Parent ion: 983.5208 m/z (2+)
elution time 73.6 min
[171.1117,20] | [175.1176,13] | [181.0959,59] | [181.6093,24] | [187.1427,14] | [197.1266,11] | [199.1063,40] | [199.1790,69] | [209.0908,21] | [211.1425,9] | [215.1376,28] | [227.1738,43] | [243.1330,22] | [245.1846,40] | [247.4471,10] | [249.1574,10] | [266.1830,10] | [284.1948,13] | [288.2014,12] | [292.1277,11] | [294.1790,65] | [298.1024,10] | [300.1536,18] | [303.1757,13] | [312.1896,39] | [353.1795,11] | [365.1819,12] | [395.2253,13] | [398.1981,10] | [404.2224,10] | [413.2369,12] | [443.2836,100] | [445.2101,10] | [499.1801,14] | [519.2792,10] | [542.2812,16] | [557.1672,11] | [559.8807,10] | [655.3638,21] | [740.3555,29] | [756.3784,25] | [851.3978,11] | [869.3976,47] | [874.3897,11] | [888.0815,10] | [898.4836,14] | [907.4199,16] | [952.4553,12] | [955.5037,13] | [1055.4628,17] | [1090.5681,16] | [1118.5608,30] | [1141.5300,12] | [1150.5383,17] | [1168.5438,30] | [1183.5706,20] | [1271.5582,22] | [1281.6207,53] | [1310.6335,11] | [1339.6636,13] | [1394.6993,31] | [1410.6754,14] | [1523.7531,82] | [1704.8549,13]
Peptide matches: {"LLEGELKDGYYLEPTIL": "very strong"}
Elemental formula: C92H144N18O29 | Calculated monoisotopic mass: 1965.0347 Da | Mass error: -3.9 ppm | Cleavages seen: 12 of 16 | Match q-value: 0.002 | Order taken from the database: E3-G4, P14-T15
What each peak is:
443.2836  y4
1523.7531  b13
199.1790  a2
294.1790  int. PTI-H2O
1281.6207  b11
227.1738  b2
245.1846  y2
312.1896  int. PTI
1394.6993  b12
1118.5608  b10
655.3638  b6
1183.5706  y10
300.1536  int. LEG
542.2812  b5
1090.5681  a10
499.1801  int. DGYY
898.4836  b8
395.2253  b4-H2O
955.5037  b9
413.2369  b4

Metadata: enzyme=trypsin. How were the spectra acquired? On Orbitrap Fusion Lumos, using HCD.